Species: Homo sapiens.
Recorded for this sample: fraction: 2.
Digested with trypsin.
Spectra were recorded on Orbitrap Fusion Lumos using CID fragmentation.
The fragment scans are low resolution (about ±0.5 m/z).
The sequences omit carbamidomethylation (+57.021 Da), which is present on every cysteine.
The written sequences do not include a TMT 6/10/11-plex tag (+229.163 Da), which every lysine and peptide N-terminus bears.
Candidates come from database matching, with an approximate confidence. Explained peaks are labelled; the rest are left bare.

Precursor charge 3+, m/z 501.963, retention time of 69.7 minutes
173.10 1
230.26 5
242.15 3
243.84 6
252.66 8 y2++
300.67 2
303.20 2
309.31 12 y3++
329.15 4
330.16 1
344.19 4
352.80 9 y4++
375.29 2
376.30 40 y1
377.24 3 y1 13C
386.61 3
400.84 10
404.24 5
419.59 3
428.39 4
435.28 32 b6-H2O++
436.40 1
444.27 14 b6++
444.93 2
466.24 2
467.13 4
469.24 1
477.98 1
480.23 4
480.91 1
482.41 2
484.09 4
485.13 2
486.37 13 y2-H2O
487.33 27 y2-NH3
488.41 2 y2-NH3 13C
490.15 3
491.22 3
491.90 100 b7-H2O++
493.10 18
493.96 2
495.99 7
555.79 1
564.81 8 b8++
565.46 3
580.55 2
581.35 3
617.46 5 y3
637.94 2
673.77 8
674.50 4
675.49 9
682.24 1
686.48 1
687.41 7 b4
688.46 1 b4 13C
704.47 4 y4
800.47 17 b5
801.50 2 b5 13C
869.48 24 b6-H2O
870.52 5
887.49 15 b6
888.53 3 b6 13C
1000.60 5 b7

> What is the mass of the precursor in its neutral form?
M = (m/z − 1.00728) × 3 = 1502.867 Da.

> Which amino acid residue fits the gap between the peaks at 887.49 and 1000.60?
Observed 113.11, residue mass 113.08, matched to leucine or isoleucine (L/I).

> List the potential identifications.
NVEDISLQK (99%)

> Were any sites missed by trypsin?
Count: 0.

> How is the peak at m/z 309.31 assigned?
Identity of m/z 309.31: y3++ - the last 3 residues (LQK), charge 2+.